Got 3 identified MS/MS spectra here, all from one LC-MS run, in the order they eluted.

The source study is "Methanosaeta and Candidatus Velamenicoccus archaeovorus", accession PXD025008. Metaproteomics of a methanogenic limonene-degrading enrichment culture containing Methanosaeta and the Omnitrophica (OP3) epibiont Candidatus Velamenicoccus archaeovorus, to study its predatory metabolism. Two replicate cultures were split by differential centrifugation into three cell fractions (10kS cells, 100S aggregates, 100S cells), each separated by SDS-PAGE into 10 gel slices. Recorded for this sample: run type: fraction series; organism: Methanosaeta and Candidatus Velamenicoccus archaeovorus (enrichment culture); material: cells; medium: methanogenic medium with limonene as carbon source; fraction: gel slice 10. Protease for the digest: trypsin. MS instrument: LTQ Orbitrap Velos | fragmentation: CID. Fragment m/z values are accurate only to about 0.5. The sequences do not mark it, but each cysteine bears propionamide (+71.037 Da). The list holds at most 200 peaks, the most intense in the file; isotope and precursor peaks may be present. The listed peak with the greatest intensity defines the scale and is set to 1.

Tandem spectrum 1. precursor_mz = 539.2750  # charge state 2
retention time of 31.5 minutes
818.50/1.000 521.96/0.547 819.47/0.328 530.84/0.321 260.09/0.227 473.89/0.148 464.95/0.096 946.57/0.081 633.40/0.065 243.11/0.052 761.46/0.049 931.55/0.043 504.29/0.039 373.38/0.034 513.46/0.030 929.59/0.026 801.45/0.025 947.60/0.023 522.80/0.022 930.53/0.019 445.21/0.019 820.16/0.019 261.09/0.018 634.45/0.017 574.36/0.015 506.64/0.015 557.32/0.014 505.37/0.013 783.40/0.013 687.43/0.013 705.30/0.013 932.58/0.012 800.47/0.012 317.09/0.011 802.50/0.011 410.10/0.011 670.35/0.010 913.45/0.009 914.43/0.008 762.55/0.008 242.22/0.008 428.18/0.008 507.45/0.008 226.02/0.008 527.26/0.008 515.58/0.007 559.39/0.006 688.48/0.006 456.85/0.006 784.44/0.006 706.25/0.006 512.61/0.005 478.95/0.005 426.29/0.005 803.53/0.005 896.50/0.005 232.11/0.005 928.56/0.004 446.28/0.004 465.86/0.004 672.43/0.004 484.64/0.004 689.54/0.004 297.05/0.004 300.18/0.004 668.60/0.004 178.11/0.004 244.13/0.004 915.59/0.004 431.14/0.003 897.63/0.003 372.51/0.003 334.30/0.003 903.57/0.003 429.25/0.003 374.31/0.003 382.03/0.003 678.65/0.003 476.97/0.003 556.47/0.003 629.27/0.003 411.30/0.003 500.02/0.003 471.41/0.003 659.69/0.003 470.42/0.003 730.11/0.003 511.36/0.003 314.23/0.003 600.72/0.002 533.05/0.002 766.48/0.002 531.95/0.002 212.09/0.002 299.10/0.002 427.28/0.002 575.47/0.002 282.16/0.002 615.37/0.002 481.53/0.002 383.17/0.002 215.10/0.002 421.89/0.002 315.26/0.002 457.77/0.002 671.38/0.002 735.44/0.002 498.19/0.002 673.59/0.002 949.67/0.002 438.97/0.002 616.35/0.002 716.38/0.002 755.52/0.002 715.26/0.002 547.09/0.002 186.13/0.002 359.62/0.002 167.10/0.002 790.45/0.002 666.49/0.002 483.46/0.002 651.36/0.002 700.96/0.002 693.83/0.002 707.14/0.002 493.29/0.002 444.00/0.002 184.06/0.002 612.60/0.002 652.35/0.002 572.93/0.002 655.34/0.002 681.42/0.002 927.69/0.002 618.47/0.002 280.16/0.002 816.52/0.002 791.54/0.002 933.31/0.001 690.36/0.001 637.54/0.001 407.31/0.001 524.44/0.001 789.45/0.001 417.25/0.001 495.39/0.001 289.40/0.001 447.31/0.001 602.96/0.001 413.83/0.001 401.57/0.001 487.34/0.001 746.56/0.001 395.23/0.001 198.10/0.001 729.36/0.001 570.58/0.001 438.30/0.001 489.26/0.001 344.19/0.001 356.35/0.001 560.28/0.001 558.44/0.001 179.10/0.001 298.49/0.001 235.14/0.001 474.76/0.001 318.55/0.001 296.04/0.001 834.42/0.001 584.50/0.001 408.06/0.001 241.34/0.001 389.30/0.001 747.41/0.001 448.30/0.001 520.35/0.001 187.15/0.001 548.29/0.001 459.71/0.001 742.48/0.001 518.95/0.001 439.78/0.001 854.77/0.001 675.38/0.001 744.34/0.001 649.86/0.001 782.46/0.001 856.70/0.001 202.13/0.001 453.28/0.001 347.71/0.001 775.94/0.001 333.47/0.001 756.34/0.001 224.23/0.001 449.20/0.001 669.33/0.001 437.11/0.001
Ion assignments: 243.11 [b2-NH3], 260.09 [b2], 373.38 [y3], 374.31 [y3 isotope], 464.95 [y8-H2O++], 473.89 [y8++], 504.29 [y4], 505.37 [y4 isotope], 633.40 [y5], 634.45 [y5 isotope], 761.46 [y6], 762.55 [y6 isotope], 818.50 [y7], 819.47 [y7 isotope], 929.59 [y8-NH3], 930.53 [y8-NH3 isotope], 931.55 [b8], 932.58 [b8 isotope], 946.57 [y8], 947.60 [y8 isotope]
Ranking:
* MQGQEMILK, secure, 99%
Calculated mass: 1076.5358 Da
Backbone bonds with an ion: 7 of 8
Precursor neutral mass: 1076.535 Da

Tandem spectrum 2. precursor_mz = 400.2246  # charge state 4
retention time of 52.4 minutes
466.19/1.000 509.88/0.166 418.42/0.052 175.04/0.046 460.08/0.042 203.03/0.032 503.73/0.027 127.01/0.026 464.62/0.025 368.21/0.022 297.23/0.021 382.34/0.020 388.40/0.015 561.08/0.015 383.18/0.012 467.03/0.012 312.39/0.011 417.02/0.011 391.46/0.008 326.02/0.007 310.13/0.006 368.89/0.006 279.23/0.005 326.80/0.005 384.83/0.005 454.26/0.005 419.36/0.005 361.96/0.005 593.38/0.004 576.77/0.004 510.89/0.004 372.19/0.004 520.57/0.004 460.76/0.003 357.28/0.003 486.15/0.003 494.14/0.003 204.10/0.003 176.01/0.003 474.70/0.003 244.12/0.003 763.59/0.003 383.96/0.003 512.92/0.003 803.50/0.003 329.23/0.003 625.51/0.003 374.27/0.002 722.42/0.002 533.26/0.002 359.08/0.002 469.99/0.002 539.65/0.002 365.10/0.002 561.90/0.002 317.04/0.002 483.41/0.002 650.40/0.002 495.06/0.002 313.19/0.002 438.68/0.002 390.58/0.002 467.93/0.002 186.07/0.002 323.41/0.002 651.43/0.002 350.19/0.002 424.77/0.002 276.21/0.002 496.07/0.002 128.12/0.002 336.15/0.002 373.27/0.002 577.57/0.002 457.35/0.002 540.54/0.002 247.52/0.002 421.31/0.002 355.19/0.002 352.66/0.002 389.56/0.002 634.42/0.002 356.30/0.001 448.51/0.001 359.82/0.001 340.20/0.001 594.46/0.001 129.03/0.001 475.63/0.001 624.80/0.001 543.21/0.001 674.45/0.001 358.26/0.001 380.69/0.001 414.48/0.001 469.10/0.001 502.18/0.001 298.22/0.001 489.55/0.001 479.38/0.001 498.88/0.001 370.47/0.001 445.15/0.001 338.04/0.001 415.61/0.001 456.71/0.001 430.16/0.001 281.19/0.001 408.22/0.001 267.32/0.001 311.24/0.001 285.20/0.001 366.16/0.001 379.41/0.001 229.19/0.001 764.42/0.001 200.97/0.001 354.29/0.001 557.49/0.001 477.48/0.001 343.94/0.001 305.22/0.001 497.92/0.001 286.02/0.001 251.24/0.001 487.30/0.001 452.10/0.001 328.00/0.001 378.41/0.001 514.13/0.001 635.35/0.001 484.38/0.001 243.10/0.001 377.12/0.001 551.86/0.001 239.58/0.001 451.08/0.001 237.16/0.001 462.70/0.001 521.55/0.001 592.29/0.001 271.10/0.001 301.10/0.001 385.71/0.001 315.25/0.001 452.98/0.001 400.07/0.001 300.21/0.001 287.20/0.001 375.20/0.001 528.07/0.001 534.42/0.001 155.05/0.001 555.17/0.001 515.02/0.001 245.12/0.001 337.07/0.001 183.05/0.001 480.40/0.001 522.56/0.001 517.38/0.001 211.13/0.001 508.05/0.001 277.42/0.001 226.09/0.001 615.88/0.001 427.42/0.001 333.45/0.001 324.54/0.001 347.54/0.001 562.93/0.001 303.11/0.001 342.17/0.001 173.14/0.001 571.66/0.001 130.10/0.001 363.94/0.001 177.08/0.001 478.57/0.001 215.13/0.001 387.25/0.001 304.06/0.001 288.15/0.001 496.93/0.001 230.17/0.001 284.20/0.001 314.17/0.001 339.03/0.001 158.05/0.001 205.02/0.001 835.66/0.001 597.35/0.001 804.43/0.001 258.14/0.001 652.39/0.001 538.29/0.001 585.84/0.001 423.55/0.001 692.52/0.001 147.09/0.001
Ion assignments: 175.04 [a2], 203.03 [b2], 382.34 [b7++], 418.42 [y7++], 466.19 [y12+++], 509.88 [y13+++]
Ranking:
* AMFKDGILEVHLPK, secure, 99%
Calculated mass: 1596.8698 Da
Backbone bonds with an ion: 3 of 13
Precursor neutral mass: 1596.869 Da

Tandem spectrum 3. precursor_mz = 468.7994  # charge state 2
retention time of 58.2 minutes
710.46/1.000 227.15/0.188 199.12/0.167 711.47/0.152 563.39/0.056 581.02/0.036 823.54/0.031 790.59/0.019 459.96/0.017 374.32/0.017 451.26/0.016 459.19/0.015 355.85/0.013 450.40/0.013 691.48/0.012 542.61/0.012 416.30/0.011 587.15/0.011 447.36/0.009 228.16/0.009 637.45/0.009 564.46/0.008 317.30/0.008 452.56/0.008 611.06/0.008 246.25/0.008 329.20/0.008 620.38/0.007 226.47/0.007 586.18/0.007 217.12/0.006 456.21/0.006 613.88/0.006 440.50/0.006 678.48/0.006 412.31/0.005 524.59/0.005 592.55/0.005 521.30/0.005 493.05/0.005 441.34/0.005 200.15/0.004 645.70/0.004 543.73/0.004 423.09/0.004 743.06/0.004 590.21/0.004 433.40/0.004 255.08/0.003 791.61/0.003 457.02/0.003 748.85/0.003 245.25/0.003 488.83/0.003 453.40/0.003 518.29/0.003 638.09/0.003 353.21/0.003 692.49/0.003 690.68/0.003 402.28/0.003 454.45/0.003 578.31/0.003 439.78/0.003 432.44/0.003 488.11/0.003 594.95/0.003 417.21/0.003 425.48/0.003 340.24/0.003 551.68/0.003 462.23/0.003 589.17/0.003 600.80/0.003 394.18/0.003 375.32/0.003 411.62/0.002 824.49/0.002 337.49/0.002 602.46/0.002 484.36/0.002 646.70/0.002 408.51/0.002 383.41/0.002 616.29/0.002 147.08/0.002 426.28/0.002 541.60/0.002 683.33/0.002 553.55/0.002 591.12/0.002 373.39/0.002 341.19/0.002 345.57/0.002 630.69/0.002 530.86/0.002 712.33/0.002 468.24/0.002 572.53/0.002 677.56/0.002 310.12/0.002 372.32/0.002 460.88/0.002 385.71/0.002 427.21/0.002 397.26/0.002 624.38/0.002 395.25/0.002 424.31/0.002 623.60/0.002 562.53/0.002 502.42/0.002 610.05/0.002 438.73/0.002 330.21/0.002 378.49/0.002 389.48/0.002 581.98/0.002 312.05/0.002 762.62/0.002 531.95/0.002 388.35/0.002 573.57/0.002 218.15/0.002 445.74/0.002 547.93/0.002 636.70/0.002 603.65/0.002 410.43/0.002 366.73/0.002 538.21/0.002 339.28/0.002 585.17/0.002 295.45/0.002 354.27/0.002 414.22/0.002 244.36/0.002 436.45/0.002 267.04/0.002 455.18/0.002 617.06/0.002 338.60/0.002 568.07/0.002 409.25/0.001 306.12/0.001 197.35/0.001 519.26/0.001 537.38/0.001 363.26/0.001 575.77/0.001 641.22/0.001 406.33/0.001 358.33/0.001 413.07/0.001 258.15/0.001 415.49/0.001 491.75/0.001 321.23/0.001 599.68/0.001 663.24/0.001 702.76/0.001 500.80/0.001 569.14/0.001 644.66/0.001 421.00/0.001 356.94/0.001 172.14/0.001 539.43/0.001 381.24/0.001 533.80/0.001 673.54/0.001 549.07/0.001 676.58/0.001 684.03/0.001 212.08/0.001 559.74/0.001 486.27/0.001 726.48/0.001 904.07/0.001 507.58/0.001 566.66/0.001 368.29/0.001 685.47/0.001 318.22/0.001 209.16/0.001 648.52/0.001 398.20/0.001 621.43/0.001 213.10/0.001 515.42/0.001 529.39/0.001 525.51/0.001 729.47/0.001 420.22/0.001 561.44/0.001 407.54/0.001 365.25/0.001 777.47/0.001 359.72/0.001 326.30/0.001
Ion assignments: 199.12 [a2], 227.15 [b2], 563.39 [y5], 564.46 [y5 isotope], 710.46 [y6], 711.47 [y6 isotope], 823.54 [y7], 824.49 [y7 isotope]
Ranking:
* IIFFVAVK, secure, 99%
Calculated mass: 935.5844 Da
Backbone bonds with an ion: 3 of 7
Precursor neutral mass: 935.584 Da